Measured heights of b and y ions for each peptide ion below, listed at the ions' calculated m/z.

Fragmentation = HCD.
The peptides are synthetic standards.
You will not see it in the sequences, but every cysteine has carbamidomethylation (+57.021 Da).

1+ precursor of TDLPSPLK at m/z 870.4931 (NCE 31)
147.11	180	y1
217.08	70	b2
260.20	90	y2
330.17	150	b3
357.25	999	y3
427.22	70	b4
444.28	140	y4
541.33	889	y5
611.30	70	b6
654.42	659	y6
724.39	80	b7
769.45	80	y7

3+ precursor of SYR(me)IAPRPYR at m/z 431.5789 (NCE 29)
175.12	380	y1
211.11	20	b3^2
218.12	190	y3^2
251.10	100	b2
267.66	40	b4^2
303.17	90	b5^2
338.18	30	y2
344.70	100	y5^2
351.70	20	b6^2
380.22	280	y6^2
421.22	270	b3
429.75	450	b7^2
435.24	849	y3
436.76	999	y7^2
534.30	190	b4
559.81	250	b9^2
605.34	460	b5

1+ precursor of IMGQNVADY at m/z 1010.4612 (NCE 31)
182.08	333	y1
245.13	999	b2
302.15	261	b3
368.15	188	y3
430.21	550	b4
544.25	782	b5
643.32	695	b6
714.36	130	b7
829.39	174	b8

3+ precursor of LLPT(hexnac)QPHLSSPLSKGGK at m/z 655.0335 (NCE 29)
147.11	30	y1
227.18	999	b2
261.16	290	y3
389.25	110	y4
555.82	80	y11^2
604.34	380	y12^2
668.37	100	y13^2
686.42	200	y7
773.45	110	y8
860.48	440	y9
868.96	749	y15^2
973.57	110	y10
1110.63	110	y11
1207.68	859	y12

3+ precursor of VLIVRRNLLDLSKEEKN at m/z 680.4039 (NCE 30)
133.06	240	y1
213.16	80	b2
261.16	320	y2
390.20	120	y3
426.28	40	b7^2
539.37	40	b9^2
596.88	999	b10^2
696.94	80	b12^2
760.99	240	b13^2
825.51	400	b14^2
847.45	160	y7
890.03	919	b15^2
954.08	40	b16^2

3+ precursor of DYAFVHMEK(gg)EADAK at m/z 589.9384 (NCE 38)
147.11	440	y1
218.15	999	y2
279.10	619	b2
333.18	180	y3
350.13	150	b3
404.21	230	y4
497.21	60	b8^2
518.24	20	y8^2
533.26	170	y5
586.77	729	y9^2
636.31	140	y10^2
709.84	90	y11^2
733.33	20	b6
745.36	210	y12^2
775.39	180	y6
904.44	260	y7
1035.48	509	y8
1172.54	260	y9
1271.60	30	y10

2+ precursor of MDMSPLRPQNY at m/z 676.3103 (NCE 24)
182.08	210	y1
247.07	300	b2
296.12	80	y2
378.12	160	b3
444.24	150	y7^2
465.15	280	b4
487.76	30	y8^2
521.24	340	y4
528.75	20	b9^2
553.28	90	y9^2
677.34	120	y5
831.39	420	b7
887.47	999	y7
974.51	370	y8
1056.50	110	b9
1105.55	150	y9
1220.57	100	y10

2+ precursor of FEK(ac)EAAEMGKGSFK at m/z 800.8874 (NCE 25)
147.11	160	y1
277.12	140	b2
294.18	30	y2
381.21	30	y3
438.23	210	y4
447.22	450	b3
566.33	30	y5
576.27	230	b4
623.35	200	y6
647.30	140	b5
662.83	999	y12^2
718.34	190	b6
727.35	250	y13^2
727.83	30	b13^2
754.39	260	y7
847.38	100	b7
883.43	320	y8
954.47	470	y9
978.42	40	b8
1025.51	619	y10
1154.55	509	y11
1324.66	230	y12
1454.66	70	b13

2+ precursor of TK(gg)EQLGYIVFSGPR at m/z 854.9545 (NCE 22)
175.12	40	y1
272.17	40	y2
329.19	140	y3
344.19	460	b2
416.23	200	y4
473.24	280	b3
563.29	420	y5
601.29	200	b4
662.36	340	y6
714.38	609	b5
771.40	130	b6
775.45	290	y7
804.43	90	y13^2
934.46	190	b7
938.51	230	y8
995.53	999	y9
1047.55	230	b8
1108.61	370	y10
1146.62	230	b9
1236.67	360	y11
1293.68	110	b10
1365.72	629	y12
1380.72	70	b11
1437.74	20	b12

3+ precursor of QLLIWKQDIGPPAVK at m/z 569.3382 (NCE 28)
147.11	110	y1
242.15	210	b2
246.18	50	y2
256.17	50	y5^2
284.68	30	y6^2
317.22	10	y3
341.22	20	y7^2
355.23	140	b3
414.27	100	y4
462.76	50	y9^2
468.32	30	b4
511.32	310	y5
513.29	10	b8^2
526.81	330	y10^2
568.35	979	y6
569.83	40	b9^2
598.35	10	b10^2
619.85	999	y11^2
676.39	480	y12^2
681.43	250	y7
732.93	889	y13^2
780.45	20	b14^2
782.49	20	b6
789.47	100	y14^2
796.46	280	y8
924.51	260	y9
1025.58	20	b8
1052.61	70	y10
1238.69	20	y11

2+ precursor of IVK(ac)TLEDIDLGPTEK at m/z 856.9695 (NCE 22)
147.11	50	y1
213.16	80	b2
276.16	40	y2
383.27	519	b3
474.26	240	y4
484.31	180	b4
531.28	390	y5
597.40	110	b5
644.36	150	y6
726.44	110	b6
750.89	999	y13^2
759.39	250	y7
800.43	130	y14^2
841.47	90	b7
872.47	100	y8
954.55	120	b8
987.50	280	y9
1069.58	120	b9
1116.54	480	y10
1182.66	170	b10
1229.63	330	y11
1239.68	110	b11
1330.67	669	y12
1500.78	140	y13

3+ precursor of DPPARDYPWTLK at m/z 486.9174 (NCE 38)
147.11	959	y1
213.09	250	b2
260.20	579	y2
269.14	120	b5^2
310.14	30	b3
322.69	50	y5^2
361.24	330	y3
537.28	100	b5
539.79	10	y8^2
547.32	140	y4
575.31	380	y9^2
623.83	999	y10^2
644.38	220	y5
652.30	20	b6
672.36	100	y11^2
807.44	80	y6
922.47	30	y7
1149.61	10	y9